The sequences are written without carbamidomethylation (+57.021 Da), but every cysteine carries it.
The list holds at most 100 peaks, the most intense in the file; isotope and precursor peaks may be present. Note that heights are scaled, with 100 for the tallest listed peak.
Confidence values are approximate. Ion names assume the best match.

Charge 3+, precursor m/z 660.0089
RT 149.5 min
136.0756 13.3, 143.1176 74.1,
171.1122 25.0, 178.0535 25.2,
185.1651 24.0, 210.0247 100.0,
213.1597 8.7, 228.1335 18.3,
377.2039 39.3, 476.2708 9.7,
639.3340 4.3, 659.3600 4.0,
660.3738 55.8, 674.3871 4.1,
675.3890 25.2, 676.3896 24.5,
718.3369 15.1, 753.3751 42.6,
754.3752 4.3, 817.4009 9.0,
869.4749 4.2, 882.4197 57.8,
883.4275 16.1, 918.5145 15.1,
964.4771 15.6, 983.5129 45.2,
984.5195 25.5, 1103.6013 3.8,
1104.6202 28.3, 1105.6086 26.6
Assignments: y3 +TEK at 377.2039 | y4 +V at 476.2708 | y5 +Y at 639.3340 | y6 +N at 753.3751 | y7 +E at 882.4197 | b2 +GL at 171.1122 | b3 +G at 228.1335 | b9 at 869.4749 | b10 +N at 983.5129 | a2 at 143.1176 | internal LV-CO at 185.1651 | internal LV at 213.1597 | Imm-Y at 136.0756 | y6 isotope at 754.3752 | y7 isotope at 883.4275 | b10 isotope at 984.5195
Best candidate: GLGLVKDDANIENYVTEK (confidence 99%)
PTMs: none | Theoretical neutral mass: 1977.0055 Da | Explained intensity: 54% | Bond coverage: 9 of 17 | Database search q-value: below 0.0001 | From protein: DUF4197 domain-containing protein (PP_1518, Q88MQ2)

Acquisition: The sample was taken from Pseudomonas putida KT2440. Sample details: strain: PaW85 (KT2440 isogenic); material: whole cells; genotype: rluA deletion; medium: M9 glucose + casamino acids; time: mid-log phase. Enzymatic digestion was performed using trypsin. For these measurements the instrument was LTQ Orbitrap XL.